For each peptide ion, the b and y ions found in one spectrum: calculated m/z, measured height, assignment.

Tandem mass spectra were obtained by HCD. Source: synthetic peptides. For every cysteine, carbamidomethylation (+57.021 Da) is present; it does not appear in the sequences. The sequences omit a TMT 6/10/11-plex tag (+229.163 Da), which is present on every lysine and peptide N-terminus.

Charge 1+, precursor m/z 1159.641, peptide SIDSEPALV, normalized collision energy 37
231.170 / 6 (y2)
317.202 / 43 (b1)
399.260 / 4 (y4)
430.286 / 18 (b2)
545.313 / 100 (b3)
632.345 / 41 (b4)
761.388 / 47 (b5)
858.441 / 14 (b6)
929.478 / 12 (b7)
1042.562 / 2 (b8)

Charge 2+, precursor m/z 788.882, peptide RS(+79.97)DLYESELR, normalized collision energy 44
175.119 / 96 (y1)
288.203 / 100 (y2)
386.271 / 29 (b1)
417.246 / 4 (y3)
504.278 / 26 (y4)
633.320 / 7 (y5)
796.384 / 7 (y6)
909.468 / 25 (y7)
1024.495 / 8 (y8)

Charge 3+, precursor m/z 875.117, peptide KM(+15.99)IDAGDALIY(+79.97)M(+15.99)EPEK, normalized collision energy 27
376.276 / 17 (y1)
481.791 / 39 (b4(2+))
517.309 / 5 (b5(2+))
561.243 / 6 (y6(2+))
602.371 / 100 (y3)
603.334 / 64 (b7(2+))
617.785 / 14 (y7(2+))
638.852 / 37 (b8(2+))
674.327 / 12 (y8(2+))
695.394 / 83 (b9(2+))
731.414 / 23 (y4)
751.936 / 83 (b10(2+))
873.451 / 47 (b11(2+))
878.449 / 22 (y5)
946.969 / 18 (b12(2+))
1011.490 / 57 (b13(2+))
1121.479 / 29 (y6)
1205.660 / 6 (b7)
1234.563 / 15 (y7)
1276.697 / 4 (b8)
1347.647 / 6 (y8)
1389.781 / 6 (b9)
1418.684 / 12 (y9)
1661.770 / 5 (y12)

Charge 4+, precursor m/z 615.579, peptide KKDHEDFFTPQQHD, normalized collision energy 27
271.104 / 38 (y2)
312.640 / 6 (y5(2+))
353.909 / 100 (b3(3+))
399.162 / 4 (y3)
399.595 / 4 (b4(3+))
442.610 / 16 (b5(3+))
480.952 / 62 (b6(3+))
529.975 / 20 (b7(3+))
578.998 / 30 (b8(3+))
598.890 / 4 (b4(2+))
612.680 / 48 (b9(3+))
624.274 / 28 (y5)
645.031 / 4 (b10(3+))
687.717 / 18 (b11(3+))
720.924 / 8 (b6(2+))
725.321 / 6 (y6)
730.403 / 14 (b12(3+))
794.459 / 4 (b7(2+))
867.993 / 6 (b8(2+))
872.390 / 2 (y7)
918.517 / 12 (b9(2+))
1019.458 / 4 (y8)
1031.072 / 6 (b11(2+))
1400.587 / 4 (y11)

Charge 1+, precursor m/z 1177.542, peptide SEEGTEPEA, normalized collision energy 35
316.150 / 24 (y3)
317.202 / 39 (b1)
446.245 / 82 (b2)
575.287 / 71 (b3)
632.309 / 70 (b4)
733.357 / 100 (b5)
862.399 / 98 (b6)

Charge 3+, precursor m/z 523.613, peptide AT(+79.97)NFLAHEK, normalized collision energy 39
301.207 / 8 (b1)
321.692 / 77 (y3(2+))
357.211 / 15 (y4(2+))
376.276 / 57 (y1)
413.753 / 3 (y5(2+))
482.221 / 5 (b2)
505.318 / 100 (y2)
544.309 / 1 (y7(2+))
596.264 / 17 (b3)
642.377 / 46 (y3)
713.414 / 38 (y4)
743.333 / 29 (b4)
826.498 / 5 (y5)
856.417 / 7 (b5)
927.454 / 8 (b6)

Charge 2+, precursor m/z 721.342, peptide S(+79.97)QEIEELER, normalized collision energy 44
175.119 / 100 (y1)
304.162 / 12 (y2)
397.169 / 6 (b1)
417.246 / 26 (y3)
525.227 / 2 (b2)
546.288 / 28 (y4)
654.270 / 12 (b3)
675.331 / 11 (y5)
767.354 / 5 (b4)
788.415 / 15 (y6)
917.457 / 8 (y7)
1045.516 / 4 (y8)

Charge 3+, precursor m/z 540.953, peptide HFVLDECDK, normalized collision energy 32
257.652 / 22 (b2(2+))
307.187 / 24 (b3(2+))
326.170 / 13 (y3(2+))
363.729 / 12 (b4(2+))
367.229 / 45 (b1)
376.276 / 100 (y1)
421.242 / 54 (b5(2+))
485.763 / 10 (b6(2+))
491.303 / 74 (y2)
514.298 / 74 (b2)
613.366 / 78 (b3)
651.333 / 55 (y3)
726.450 / 24 (b4)
780.376 / 26 (y4)
841.477 / 30 (b5)
895.403 / 39 (y5)
970.520 / 14 (b6)
1008.487 / 9 (y6)